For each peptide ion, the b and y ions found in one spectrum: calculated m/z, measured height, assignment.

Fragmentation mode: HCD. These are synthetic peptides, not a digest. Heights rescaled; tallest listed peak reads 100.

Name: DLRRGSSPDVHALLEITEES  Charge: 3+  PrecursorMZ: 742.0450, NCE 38
> 106.050 29.3 (y1)
> 229.118 4.9 (b2)
> 235.092 8.5 (y2)
> 364.135 2.4 (y3)
> 385.219 2.4 (b3)
> 386.707 2.4 (b7++)
> 435.233 9.8 (b8++)
> 465.183 2.4 (y4)
> 492.746 86.6 (b9++)
> 541.320 2.4 (b4)
> 542.281 42.7 (b10++)
> 610.810 61.0 (b11++)
> 646.329 84.2 (b12++)
> 685.374 2.4 (b6)
> 702.871 65.9 (b13++)
> 759.413 37.8 (b14++)
> 772.406 2.4 (b7)
> 823.934 100.0 (b15++)
> 869.459 4.9 (b8)
> 880.476 7.3 (b16++)
> 931.000 3.7 (b17++)
> 984.486 13.4 (b9)
> 995.521 4.9 (b18++)

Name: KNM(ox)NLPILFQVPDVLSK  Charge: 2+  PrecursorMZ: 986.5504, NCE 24
> 147.113 4.0 (y1)
> 234.145 24.0 (y2)
> 347.229 20.0 (y3)
> 390.181 4.0 (b3)
> 446.297 30.0 (y4)
> 504.223 4.0 (b4)
> 544.302 2.0 (b9++)
> 608.331 4.0 (b10++)
> 617.308 66.0 (b5)
> 657.866 6.0 (b11++)
> 658.377 100.0 (y6)
> 757.445 22.0 (y7)
> 813.440 8.0 (b14++)
> 827.444 22.0 (b7)
> 869.982 8.0 (b15++)
> 885.504 16.0 (y8)
> 913.498 6.0 (b16++)
> 922.503 24.0 (y16++)
> 940.528 22.0 (b8)
> 1032.572 28.0 (y9)
> 1087.597 12.0 (b9)
> 1145.656 22.0 (y10)
> 1215.655 10.0 (b10)
> 1258.741 4.0 (y11)
> 1314.724 40.0 (b11)
> 1355.793 82.0 (y12)
> 1468.877 4.0 (y13)
> 1526.804 10.0 (b13)
> 1582.920 4.0 (y14)
> 1625.872 6.0 (b14)
> 1729.956 2.0 (y15)
> 1738.956 4.0 (b15)

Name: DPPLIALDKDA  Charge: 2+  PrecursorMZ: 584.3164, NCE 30
> 205.082 8.0 (y2)
> 213.087 54.0 (b2)
> 310.140 39.0 (b3)
> 333.177 16.0 (y3)
> 423.224 38.0 (b4)
> 448.204 20.0 (y4)
> 478.277 33.0 (y9++)
> 482.279 9.0 (b9++)
> 526.803 46.0 (y10++)
> 536.308 18.0 (b5)
> 539.793 3.0 (b10++)
> 561.288 23.0 (y5)
> 607.345 11.0 (b6)
> 632.325 52.0 (y6)
> 720.429 8.0 (b7)
> 745.409 42.0 (y7)
> 835.456 3.0 (b8)
> 858.493 20.0 (y8)
> 955.546 100.0 (y9)

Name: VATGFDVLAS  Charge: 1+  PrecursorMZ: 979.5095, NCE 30
> 171.113 9.0 (b2)
> 272.160 29.0 (b3)
> 329.182 12.0 (b4)
> 476.250 13.0 (b5)
> 591.277 100.0 (b6)
> 690.346 40.0 (b7)
> 803.430 22.0 (b8)
> 874.467 9.0 (b9)

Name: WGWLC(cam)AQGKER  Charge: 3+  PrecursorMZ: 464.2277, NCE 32
> 175.119 41.0 (y1)
> 244.108 69.0 (b2)
> 245.143 4.0 (y4++)
> 304.162 19.0 (y2)
> 309.172 4.0 (y5++)
> 344.690 12.0 (y6++)
> 424.706 80.0 (y7++)
> 432.257 9.0 (y3)
> 481.248 94.0 (y8++)
> 489.278 96.0 (y4)
> 543.271 3.0 (b4)
> 574.287 15.0 (y9++)
> 602.798 39.0 (y10++)
> 617.337 64.0 (y5)
> 688.374 100.0 (y6)
> 848.404 97.0 (y7)
> 961.488 45.0 (y8)

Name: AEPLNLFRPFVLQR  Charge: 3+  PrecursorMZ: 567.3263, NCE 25
> 201.087 16.3 (b2)
> 458.280 1.3 (y7++)
> 531.814 6.2 (y8++)
> 588.356 3.8 (y9++)
> 645.378 23.7 (y10++)
> 701.919 8.8 (y11++)
> 750.446 100.0 (y12++)
> 759.451 2.5 (y6)